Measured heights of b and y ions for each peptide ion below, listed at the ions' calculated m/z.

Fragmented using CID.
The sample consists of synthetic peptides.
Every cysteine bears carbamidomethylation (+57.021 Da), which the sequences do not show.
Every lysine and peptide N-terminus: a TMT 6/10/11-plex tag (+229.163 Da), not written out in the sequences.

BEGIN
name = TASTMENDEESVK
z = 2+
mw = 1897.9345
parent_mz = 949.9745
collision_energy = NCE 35
(331.218, 14.0) b_1
(376.276, 51.0) y_1
(402.255, 17.0) b_2
(475.344, 12.0) y_2
(489.287, 18.0) b_3
(562.376, 58.0) y_3
(589.791, 1.0) y_8++
(590.335, 23.0) b_4
(691.419, 31.0) y_4
(721.375, 25.0) b_5
(784.869, 1.0) y_12++
(820.461, 93.0) y_5
(850.418, 44.0) b_6
(935.488, 17.0) y_6
(964.461, 13.0) b_7
(1049.531, 42.0) y_7
(1079.488, 100.0) b_8
(1178.574, 32.0) y_8
(1208.530, 27.0) b_9
(1309.614, 28.0) y_9
(1337.573, 38.0) b_10
(1410.662, 21.0) y_10
(1424.605, 19.0) b_11
(1497.694, 30.0) y_11
(1523.673, 25.0) b_12
(1568.731, 24.0) y_12
END

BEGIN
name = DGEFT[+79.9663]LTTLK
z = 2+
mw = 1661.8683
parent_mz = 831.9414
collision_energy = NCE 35
(345.197, 34.0) b_1
(376.276, 75.0) y_1
(402.219, 6.0) b_2
(402.773, 3.0) y_5++
(489.360, 26.0) y_2
(493.280, 1.0) y_6++
(531.261, 23.0) b_3
(590.407, 28.0) y_3
(631.336, 3.0) y_8++
(659.846, 9.0) y_9++
(678.330, 16.0) b_4
(691.455, 30.0) y_4
(804.539, 100.0) y_5
(859.344, 2.0) b_5
(972.428, 3.0) b_6
(985.553, 5.0) y_6
(1073.475, 3.0) b_7
(1132.622, 8.0) y_7
(1174.523, 6.0) b_8
(1261.664, 2.0) y_8
(1287.607, 10.0) b_9
(1318.686, 40.0) y_9
END

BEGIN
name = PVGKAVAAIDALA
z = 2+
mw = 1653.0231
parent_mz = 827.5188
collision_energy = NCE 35
(426.291, 2.0) b_2
(505.842, 8.0) b_6++
(541.360, 12.0) b_7++
(576.879, 23.0) b_8++
(633.421, 21.0) b_9++
(690.934, 100.0) b_10++
(726.453, 98.0) b_11++
(782.995, 67.0) b_12++
(840.571, 1.0) b_4
(911.608, 1.0) b_5
(1010.676, 3.0) b_6
(1081.713, 3.0) b_7
(1152.750, 2.0) b_8
(1228.746, 2.0) y_11
(1265.835, 1.0) b_9
END

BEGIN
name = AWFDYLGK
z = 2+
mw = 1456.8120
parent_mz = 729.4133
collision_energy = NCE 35
(301.207, 17.0) b_1
(376.276, 7.0) y_1
(433.297, 26.0) y_2
(486.274, 2.0) y_6++
(487.287, 21.0) b_2
(546.381, 16.0) y_3
(634.355, 14.0) b_3
(709.445, 100.0) y_4
(749.382, 95.0) b_4
(824.472, 22.0) y_5
(912.445, 18.0) b_5
(971.540, 31.0) y_6
(1025.529, 19.0) b_6
(1082.551, 6.0) b_7
(1157.619, 32.0) y_7
END

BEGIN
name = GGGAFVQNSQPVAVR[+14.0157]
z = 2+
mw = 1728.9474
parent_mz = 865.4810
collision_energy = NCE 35
(287.192, 7.0) b_1
(288.203, 12.0) y_2
(344.213, 18.0) b_2
(359.240, 24.0) y_3
(401.235, 25.0) b_3
(458.309, 5.0) y_4
(472.272, 91.0) b_4
(555.361, 77.0) y_5
(556.315, 49.0) y_10++
(619.340, 100.0) b_5
(665.367, 7.0) y_12++
(683.420, 20.0) y_6
(693.878, 78.0) y_13++
(718.409, 93.0) b_6
(770.452, 21.0) y_7
(846.467, 45.0) b_7
(884.495, 25.0) y_8
(960.510, 35.0) b_8
(1012.553, 52.0) y_9
(1047.542, 20.0) b_9
(1111.622, 25.0) y_10
(1175.601, 71.0) b_10
(1258.690, 15.0) y_11
(1272.653, 3.0) b_11
(1329.727, 5.0) y_12
(1371.722, 8.0) b_12
(1386.749, 49.0) y_13
(1442.759, 7.0) b_13
(1443.770, 35.0) y_14
(1541.827, 14.0) b_14
END

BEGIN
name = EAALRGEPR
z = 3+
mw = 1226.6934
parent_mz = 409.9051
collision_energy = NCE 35
(175.119, 4.0) y_1
(272.172, 37.0) y_2
(359.213, 3.0) b_1
(364.214, 1.0) y_6++
(385.740, 5.0) b_5++
(399.733, 1.0) y_7++
(401.214, 4.0) y_3
(414.250, 3.0) b_6++
(430.250, 1.0) b_2
(435.251, 2.0) y_8++
(458.236, 3.0) y_4
(478.772, 100.0) b_7++
(501.287, 4.0) b_3
(527.298, 2.0) b_8++
(614.371, 1.0) b_4
END

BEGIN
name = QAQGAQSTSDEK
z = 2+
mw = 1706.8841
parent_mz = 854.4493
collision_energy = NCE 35
(358.229, 34.3) b_1
(376.276, 37.3) y_1
(429.266, 13.4) b_2
(448.232, 6.0) y_6++
(505.318, 98.5) y_2
(512.261, 3.0) y_7++
(557.324, 29.9) b_3
(614.346, 20.9) b_4
(620.345, 17.9) y_3
(675.839, 16.4) y_11++
(685.383, 44.8) b_5
(707.377, 53.7) y_4
(808.425, 29.9) y_5
(813.442, 55.2) b_6
(895.457, 41.8) y_6
(900.474, 16.4) b_7
(1001.521, 10.4) b_8
(1023.516, 16.4) y_7
(1094.553, 28.4) y_8
(1151.574, 76.1) y_9
(1203.580, 100.0) b_10
(1279.633, 29.9) y_10
(1332.623, 43.3) b_11
(1350.670, 37.3) y_11
END

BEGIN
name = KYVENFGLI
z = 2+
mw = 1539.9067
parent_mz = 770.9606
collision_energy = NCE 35
(489.805, 10.0) b_4++
(546.826, 25.0) b_5++
(587.428, 3.0) b_1
(620.361, 29.0) b_6++
(648.871, 100.0) b_7++
(692.361, 11.0) y_6
(705.413, 91.0) b_8++
(750.491, 2.0) b_2
(849.560, 4.0) b_3
(978.602, 5.0) b_4
(1092.645, 4.0) b_5
(1239.714, 1.0) b_6
(1296.735, 2.0) b_7
END

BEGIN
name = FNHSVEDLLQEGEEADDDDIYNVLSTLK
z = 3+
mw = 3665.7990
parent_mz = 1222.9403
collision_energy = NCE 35
(376.276, 16.7) y_1
(377.239, 1.9) b_1
(445.300, 3.7) y_6++
(489.360, 9.3) y_2
(491.282, 7.4) b_2
(529.759, 20.4) b_7++
(586.301, 1.9) b_8++
(590.407, 14.8) y_3
(628.340, 11.1) b_3
(640.395, 1.9) y_9++
(677.440, 33.3) y_4
(697.908, 3.7) y_10++
(706.872, 11.1) b_10++
(715.372, 9.3) b_4
(771.393, 14.8) b_11++
(790.524, 55.6) y_5
(799.904, 22.2) b_12++
(814.441, 5.6) b_5
(864.426, 24.1) b_13++
(870.449, 3.7) y_13++
(889.592, 27.8) y_6
(928.947, 22.2) b_14++
(943.484, 20.4) b_6
(964.465, 7.4) b_15++
(970.489, 9.3) y_15++
(1003.635, 25.9) y_7
(1021.979, 9.3) b_16++
(1035.010, 22.2) y_16++
(1058.510, 22.2) b_7
(1063.521, 20.4) y_17++
(1079.492, 16.7) b_17++
(1128.042, 18.5) y_18++
(1137.006, 42.6) b_18++
(1166.698, 88.9) y_8
(1171.594, 20.4) b_8
(1192.071, 42.6) y_19++
(1194.519, 100.0) b_19++
(1248.613, 5.6) y_20++
(1251.061, 59.3) b_20++
(1279.782, 18.5) y_9
(1284.679, 40.7) b_9
(1332.593, 40.7) b_21++
(1362.669, 20.4) y_22++
(1389.614, 11.1) b_22++
(1394.809, 11.1) y_10
(1412.737, 22.2) b_10
(1427.190, 5.6) y_23++
(1439.149, 62.9) b_23++
(1476.724, 1.9) y_24++
(1495.691, 55.6) b_24++
(1509.836, 11.1) y_11
(1520.240, 11.1) y_25++
(1539.207, 14.8) b_25++
(1541.780, 18.5) b_11
(1588.770, 13.0) y_26++
(1589.730, 3.7) b_26++
(1598.801, 1.9) b_12
(1624.863, 5.6) y_12
(1646.273, 35.2) b_27++
(1727.844, 3.7) b_13
(1739.890, 20.4) y_13
(1810.927, 11.1) y_14
(1856.886, 5.6) b_14
(1927.923, 3.7) b_15
(1939.970, 3.7) y_15
END